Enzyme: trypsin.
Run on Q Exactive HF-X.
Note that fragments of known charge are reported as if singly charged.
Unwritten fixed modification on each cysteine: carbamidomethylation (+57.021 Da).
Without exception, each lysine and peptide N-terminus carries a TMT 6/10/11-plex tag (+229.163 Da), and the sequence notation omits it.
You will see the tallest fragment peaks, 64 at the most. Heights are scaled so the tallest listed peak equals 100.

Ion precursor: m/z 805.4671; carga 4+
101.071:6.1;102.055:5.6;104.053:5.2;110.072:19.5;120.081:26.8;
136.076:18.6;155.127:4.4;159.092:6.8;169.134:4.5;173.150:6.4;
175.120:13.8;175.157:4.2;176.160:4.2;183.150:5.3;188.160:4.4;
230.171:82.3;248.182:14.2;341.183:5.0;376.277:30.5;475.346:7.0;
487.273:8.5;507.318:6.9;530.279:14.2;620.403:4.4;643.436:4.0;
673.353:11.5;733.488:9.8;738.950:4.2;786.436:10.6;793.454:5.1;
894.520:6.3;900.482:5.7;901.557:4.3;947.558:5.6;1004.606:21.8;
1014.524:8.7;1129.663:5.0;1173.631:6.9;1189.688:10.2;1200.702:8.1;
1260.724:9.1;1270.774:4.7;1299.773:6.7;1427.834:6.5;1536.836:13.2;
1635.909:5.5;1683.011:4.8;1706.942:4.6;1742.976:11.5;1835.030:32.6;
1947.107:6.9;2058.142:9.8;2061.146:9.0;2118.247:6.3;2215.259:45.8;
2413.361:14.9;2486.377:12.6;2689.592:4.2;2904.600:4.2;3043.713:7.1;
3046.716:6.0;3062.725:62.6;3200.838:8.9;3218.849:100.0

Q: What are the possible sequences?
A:
#1 ANDIEKAVQSLDKN(deam)GVDLLMK (prob. 99%)

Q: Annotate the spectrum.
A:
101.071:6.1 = imm(Q);102.055:5.6 = imm(E);104.053:5.2 = imm(M);110.072:19.5 = unassigned;120.081:26.8 = unassigned;
136.076:18.6 = unassigned;155.127:4.4 = unassigned;159.092:6.8 = unassigned;169.134:4.5 = unassigned;173.150:6.4 = unassigned;
175.120:13.8 = unassigned;175.157:4.2 = unassigned;176.160:4.2 = unassigned;183.150:5.3 = unassigned;188.160:4.4 = unassigned;
230.171:82.3 = intact tag;248.182:14.2 = unassigned;341.183:5.0 = unassigned;376.277:30.5 = y1;475.346:7.0 = unassigned;
487.273:8.5 = unassigned;507.318:6.9 = y2;530.279:14.2 = b3;620.403:4.4 = y3;643.436:4.0 = unassigned;
673.353:11.5 = unassigned;733.488:9.8 = y4;738.950:4.2 = y9²⁺;786.436:10.6 = unassigned;793.454:5.1 = unassigned;
894.520:6.3 = unassigned;900.482:5.7 = unassigned;901.557:4.3 = unassigned;947.558:5.6 = unassigned;1004.606:21.8 = y7;
1014.524:8.7 = unassigned;1129.663:5.0 = b6;1173.631:6.9 = unassigned;1189.688:10.2 = unassigned;1200.702:8.1 = b7;
1260.724:9.1 = unassigned;1270.774:4.7 = unassigned;1299.773:6.7 = b8;1427.834:6.5 = b9;1536.836:13.2 = unassigned;
1635.909:5.5 = unassigned;1683.011:4.8 = unassigned;1706.942:4.6 = unassigned;1742.976:11.5 = b12;1835.030:32.6 = unassigned;
1947.107:6.9 = unassigned;2058.142:9.8 = unassigned;2061.146:9.0 = unassigned;2118.247:6.3 = unassigned;2215.259:45.8 = b14;
2413.361:14.9 = unassigned;2486.377:12.6 = b17;2689.592:4.2 = y18;2904.600:4.2 = unassigned;3043.713:7.1 = unassigned;
3046.716:6.0 = unassigned;3062.725:62.6 = unassigned;3200.838:8.9 = unassigned;3218.849:100.0 = parent

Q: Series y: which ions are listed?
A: y1, y2, y3, y4, y7, y9 and y18.